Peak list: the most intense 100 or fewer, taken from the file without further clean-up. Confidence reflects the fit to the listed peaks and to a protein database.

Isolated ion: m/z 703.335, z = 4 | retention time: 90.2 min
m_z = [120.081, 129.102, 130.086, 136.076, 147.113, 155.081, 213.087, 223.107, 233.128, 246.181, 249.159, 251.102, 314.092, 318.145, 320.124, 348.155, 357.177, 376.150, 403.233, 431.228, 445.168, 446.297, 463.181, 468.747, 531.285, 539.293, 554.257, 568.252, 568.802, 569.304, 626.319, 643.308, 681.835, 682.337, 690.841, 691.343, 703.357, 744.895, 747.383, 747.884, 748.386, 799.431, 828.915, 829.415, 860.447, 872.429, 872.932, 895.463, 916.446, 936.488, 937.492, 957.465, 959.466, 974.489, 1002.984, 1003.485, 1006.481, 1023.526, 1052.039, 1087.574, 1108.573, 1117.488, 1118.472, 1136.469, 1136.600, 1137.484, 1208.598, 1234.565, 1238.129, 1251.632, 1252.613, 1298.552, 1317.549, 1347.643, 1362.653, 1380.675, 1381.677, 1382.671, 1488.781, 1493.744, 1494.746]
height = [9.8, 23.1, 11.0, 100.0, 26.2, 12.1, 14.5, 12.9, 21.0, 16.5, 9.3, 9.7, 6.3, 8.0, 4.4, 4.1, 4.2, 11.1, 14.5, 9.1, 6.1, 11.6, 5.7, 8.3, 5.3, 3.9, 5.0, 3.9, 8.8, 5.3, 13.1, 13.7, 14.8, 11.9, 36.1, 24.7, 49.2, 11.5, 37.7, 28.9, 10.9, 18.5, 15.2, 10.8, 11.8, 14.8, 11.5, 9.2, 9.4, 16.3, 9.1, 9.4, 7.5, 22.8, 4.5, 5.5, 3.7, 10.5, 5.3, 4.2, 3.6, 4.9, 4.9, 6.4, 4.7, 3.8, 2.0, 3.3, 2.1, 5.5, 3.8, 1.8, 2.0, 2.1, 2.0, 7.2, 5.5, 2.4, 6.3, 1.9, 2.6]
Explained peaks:
147.113 → y1
246.181 → y2
446.297 → y4
799.431 → y7
936.488 → y8
468.747 → y8++
1136.600 → y10
568.802 → y10++
1251.632 → y11
626.319 → y11++
1380.675 → y12
690.841 → y12++
747.383 → y13++
828.915 → y14++
872.429 → y15++
959.466 → y17++
1002.984 → y18++
431.228 → b4
643.308 → b6
129.102 → y1-H2O
130.086 → y1-NH3
1362.653 → y12-H2O
681.835 → y12-H2O++
403.233 → a4
155.081 → internal-GP
213.087 → internal-PD
223.107 → internal-YS-CO
251.102 → internal-YS
318.145 → internal-GPY
376.150 → internal-YPD
463.181 → internal-PDYS
136.076 → immonium Y
569.304 → y10++ iso1
682.337 → y12-H2O++ iso1
691.343 → y12++ iso1
747.884 → y13++ iso1
748.386 → y13++ iso2
829.415 → y14++ iso1
872.932 → y15++ iso1
937.492 → y8 iso1
1003.485 → y18++ iso1
1381.677 → y12 iso1
1382.671 → y12 iso2
Peptide: IGPYPDYSSSSYIEDSIHHTDSIVK
P(correct): 99%
Theoretical neutral mass: 2809.3083 Da; Share of listed intensity explained: 69%; Backbone bonds with an ion: 15 of 24; Protein match: Bone morphogenetic protein receptor type-2 (BMPR2, Q13873); Neutral mass: 2809.311 Da; Stretches of unproven order: I1-Y4, P5-D6, S16-I17, H19-D21, S22-I23

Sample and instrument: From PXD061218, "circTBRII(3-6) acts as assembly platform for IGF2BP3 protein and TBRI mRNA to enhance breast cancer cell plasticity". The material is from Homo sapiens. Recorded for this sample: strain: MDA-MB-231; material: cell lysate; extract: RNA pull-down with biotinylated antisense probe, on-bead tryptic digest. enzyme=trypsin. Run on Orbitrap Exploris 480, fragmented with HCD.